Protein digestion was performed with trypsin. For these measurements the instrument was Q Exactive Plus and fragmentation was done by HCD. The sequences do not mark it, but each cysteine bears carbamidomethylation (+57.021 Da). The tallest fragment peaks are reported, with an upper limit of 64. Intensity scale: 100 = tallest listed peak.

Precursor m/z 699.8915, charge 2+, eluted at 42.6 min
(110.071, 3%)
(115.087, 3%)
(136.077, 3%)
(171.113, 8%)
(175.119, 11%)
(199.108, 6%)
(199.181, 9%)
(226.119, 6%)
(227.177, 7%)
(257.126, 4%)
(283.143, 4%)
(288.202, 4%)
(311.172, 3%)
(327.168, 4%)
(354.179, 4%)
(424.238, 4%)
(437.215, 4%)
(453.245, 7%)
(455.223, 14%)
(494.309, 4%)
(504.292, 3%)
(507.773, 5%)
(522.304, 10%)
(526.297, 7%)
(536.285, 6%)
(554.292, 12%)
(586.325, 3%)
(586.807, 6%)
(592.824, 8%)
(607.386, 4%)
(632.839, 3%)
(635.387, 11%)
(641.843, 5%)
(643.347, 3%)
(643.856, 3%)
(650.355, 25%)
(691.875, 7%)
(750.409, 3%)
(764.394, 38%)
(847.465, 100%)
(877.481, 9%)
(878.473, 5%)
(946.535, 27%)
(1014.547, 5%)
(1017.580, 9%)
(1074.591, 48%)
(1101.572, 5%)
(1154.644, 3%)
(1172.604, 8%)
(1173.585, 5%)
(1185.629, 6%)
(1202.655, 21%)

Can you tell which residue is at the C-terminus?
Arginine (R)

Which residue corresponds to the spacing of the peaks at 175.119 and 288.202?
The spacing of 113.083 matches leucine or isoleucine (L/I), whose residue mass is 113.084.

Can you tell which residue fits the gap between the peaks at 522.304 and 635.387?
The gap amounts to 113.083; the matching residue is leucine or isoleucine (L/I) at residue mass 113.084.

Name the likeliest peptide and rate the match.
#1 LIASHLPSYELR - firm

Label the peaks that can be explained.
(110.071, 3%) [imm. H]
(115.087, 3%) [unassigned]
(136.077, 3%) [imm. Y]
(171.113, 8%) [unassigned]
(175.119, 11%) [y1]
(199.108, 6%) [unassigned]
(199.181, 9%) [a2]
(226.119, 6%) [unassigned]
(227.177, 7%) [b2]
(257.126, 4%) [unassigned]
(283.143, 4%) [unassigned]
(288.202, 4%) [y2]
(311.172, 3%) [unassigned]
(327.168, 4%) [unassigned]
(354.179, 4%) [unassigned]
(424.238, 4%) [unassigned]
(437.215, 4%) [unassigned]
(453.245, 7%) [unassigned]
(455.223, 14%) [unassigned]
(494.309, 4%) [a5]
(504.292, 3%) [b5-H2O]
(507.773, 5%) [y8++]
(522.304, 10%) [b5]
(526.297, 7%) [unassigned]
(536.285, 6%) [unassigned]
(554.292, 12%) [unassigned]
(586.325, 3%) [unassigned]
(586.807, 6%) [y10++]
(592.824, 8%) [unassigned]
(607.386, 4%) [unassigned]
(632.839, 3%) [unassigned]
(635.387, 11%) [b6]
(641.843, 5%) [unassigned]
(643.347, 3%) [y11++]
(643.856, 3%) [unassigned]
(650.355, 25%) [unassigned]
(691.875, 7%) [unassigned]
(750.409, 3%) [unassigned]
(764.394, 38%) [y6]
(847.465, 100%) [unassigned]
(877.481, 9%) [y7]
(878.473, 5%) [unassigned]
(946.535, 27%) [unassigned]
(1014.547, 5%) [y8]
(1017.580, 9%) [unassigned]
(1074.591, 48%) [unassigned]
(1101.572, 5%) [y9]
(1154.644, 3%) [unassigned]
(1172.604, 8%) [y10]
(1173.585, 5%) [unassigned]
(1185.629, 6%) [unassigned]
(1202.655, 21%) [unassigned]

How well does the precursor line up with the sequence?
We calculate m/z 699.8906, so the error is +1.2 ppm.

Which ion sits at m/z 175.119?
The ion y1 gives the peak at m/z 175.119; it corresponds to the last residue (R), charge 1+.

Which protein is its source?
Acetyl-CoA carboxylase 1 (ACACA, Q13085), residues 1085 to 1096; it is shared, with other genes numbering 1.